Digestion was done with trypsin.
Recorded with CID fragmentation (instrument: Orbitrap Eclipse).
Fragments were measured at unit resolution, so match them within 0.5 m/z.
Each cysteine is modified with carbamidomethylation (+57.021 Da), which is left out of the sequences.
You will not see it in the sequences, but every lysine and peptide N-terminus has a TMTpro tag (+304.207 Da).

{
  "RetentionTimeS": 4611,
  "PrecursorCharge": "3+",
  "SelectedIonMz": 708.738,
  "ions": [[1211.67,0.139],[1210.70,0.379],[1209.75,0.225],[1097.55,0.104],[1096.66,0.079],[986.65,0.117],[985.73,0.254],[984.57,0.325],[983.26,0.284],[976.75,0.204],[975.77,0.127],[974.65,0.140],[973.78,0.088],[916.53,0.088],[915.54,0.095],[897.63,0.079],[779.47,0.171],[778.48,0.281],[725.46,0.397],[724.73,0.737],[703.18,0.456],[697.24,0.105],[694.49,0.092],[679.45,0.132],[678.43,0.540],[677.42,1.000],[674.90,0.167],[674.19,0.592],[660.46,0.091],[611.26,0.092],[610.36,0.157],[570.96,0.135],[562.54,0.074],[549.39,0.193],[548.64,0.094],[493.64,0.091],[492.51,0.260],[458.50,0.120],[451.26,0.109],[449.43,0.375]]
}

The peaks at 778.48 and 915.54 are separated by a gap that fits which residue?
gap=137.06; residue=histidine (H); residue mass=137.06

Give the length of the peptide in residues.
A total of 13 residues.

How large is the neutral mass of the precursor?
Take the m/z, subtract 1.00728, multiply what remains by 3, and you get 2123.192 Da.

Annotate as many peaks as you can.
677.42 y3, 724.73 b10++, 674.19 b9++, 678.43 y3 M+1, 778.48 y4, 492.51 b6++, 1209.75 b8, 779.47 y4 M+1, 610.36 b3, 458.50 y5++, 451.26 y1, 915.54 y5, 660.46 y3-NH3, 897.63 y5-H2O, 1096.66 b7

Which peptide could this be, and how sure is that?
#1 SAFPFELLHTPEK (confidence 0.99)